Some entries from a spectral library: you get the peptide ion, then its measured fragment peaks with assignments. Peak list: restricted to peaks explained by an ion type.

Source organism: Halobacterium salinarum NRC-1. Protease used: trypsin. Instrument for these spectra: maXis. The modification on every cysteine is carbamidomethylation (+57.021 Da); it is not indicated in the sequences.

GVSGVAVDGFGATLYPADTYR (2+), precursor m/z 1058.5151
216.133:10 [a3] 400.218:8 [b5] 439.230:18 [y3] 570.318:18 [b7] 625.295:8 [y5]
722.342:100 [y6] 885.407:43 [y7] 971.465:10 [y19-H2O++] 999.501:14 [b12-H2O] 1017.493:8 [b12]
1099.532:26 [y9] 1170.581:21 [y10] 1227.593:53 [y11] 1231.620:11 [b14] 1374.673:19 [y12]
1546.706:61 [y14] 1645.777:17 [y15] 1716.847:37 [y16]
Match confidence: secure, 99%

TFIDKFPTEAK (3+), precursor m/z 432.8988
221.132:100 [a2] 273.152:20 [y5++] 329.179:52 [y3-H2O] 347.195:28 [y3] 448.239:65 [y4]
459.731:21 [y8-NH3++] 468.244:34 [y8++] 477.236:24 [b4] 527.279:38 [y5-H2O] 545.292:97 [y5]
692.364:25 [y6] 820.461:27 [y7] 849.442:48 [b7] 935.472:24 [y8]
Match confidence: secure, 99%

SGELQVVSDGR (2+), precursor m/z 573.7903
232.138:34 [y2] 258.129:9 [y5-H2O++] 274.103:33 [b3] 371.693:6 [y7-H2O++] 387.188:48 [b4]
417.171:6 [y4-NH3] 434.194:35 [y4] 515.249:15 [b5] 533.265:83 [y5] 597.286:7 [b6-NH3]
614.312:14 [b6] 632.333:100 [y6] 743.368:14 [y7-NH3] 760.395:71 [y7] 873.472:35 [y8]
Match confidence: secure, 99%

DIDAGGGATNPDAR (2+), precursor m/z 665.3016
175.116:19 [y1] 201.121:100 [a2] 212.104:20 [int NP] 246.156:52 [y2] 344.149:33 [b3]
415.186:21 [b4] 440.226:16 [y4-H2O] 458.233:40 [y4] 472.199:9 [b5] 673.330:17 [y6]
744.362:32 [y7] 758.337:21 [b9] 801.378:13 [y8] 858.406:57 [y9] 915.428:76 [y10]
986.464:55 [y11] 1101.494:55 [y12]
Match confidence: secure, 99%

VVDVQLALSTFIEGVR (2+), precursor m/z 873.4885
296.153:24 [b3-H2O] 331.210:27 [y3] 460.254:31 [y4] 637.354:23 [b6-NH3] 821.445:37 [y7]
908.481:17 [y8] 1021.553:82 [y9] 1092.598:96 [y10] 1205.677:35 [y11] 1333.736:50 [y12]
1547.852:18 [y14] 1745.966:100 [parent]
Match confidence: secure, 99%